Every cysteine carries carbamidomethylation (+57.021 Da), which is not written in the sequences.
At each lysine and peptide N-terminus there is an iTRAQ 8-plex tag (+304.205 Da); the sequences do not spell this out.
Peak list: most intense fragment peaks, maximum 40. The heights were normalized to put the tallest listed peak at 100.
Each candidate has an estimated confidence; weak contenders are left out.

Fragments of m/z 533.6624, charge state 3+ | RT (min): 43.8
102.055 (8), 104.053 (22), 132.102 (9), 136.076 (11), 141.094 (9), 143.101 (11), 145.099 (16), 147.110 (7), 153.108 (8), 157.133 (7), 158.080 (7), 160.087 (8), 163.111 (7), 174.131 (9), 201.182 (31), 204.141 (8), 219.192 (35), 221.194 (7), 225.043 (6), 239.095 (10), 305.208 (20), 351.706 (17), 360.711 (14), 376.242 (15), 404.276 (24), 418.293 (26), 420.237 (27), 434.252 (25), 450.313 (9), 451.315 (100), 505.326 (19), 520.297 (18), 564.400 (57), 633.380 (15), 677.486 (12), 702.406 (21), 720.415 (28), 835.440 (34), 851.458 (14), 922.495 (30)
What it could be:
1. LSQSMAILK - near certain
Chemical formula: C57[13C]14H127N17[15N]2O19S
Precursor mass error: -2.1 ppm
Intensity explained: 48%
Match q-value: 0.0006
Protein match: glutathione transferase (C7M84_014704, A0A423SSR8)
Organism: Penaeus vannamei
Residues the ladder does not order: none
Fragment matches: 104.053 [imm M], 305.208 [whole tag], 418.293 [b(1)], 451.315 [y(1)], 505.326 [b(2)], 564.400 [y(2)], 633.380 [b(3)], 677.486 [y(3)], 702.406 [b(4)-H2O], 720.415 [b(4)], 851.458 [b(5)], 922.495 [b(6)]

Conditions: Derived from Penaeus vannamei. Recorded for this sample: material: hepatopancreas; treatment: white spot syndrome virus infection; time: 12 h post infection. Protease used: trypsin. Instrument for these spectra: Q Exactive HF.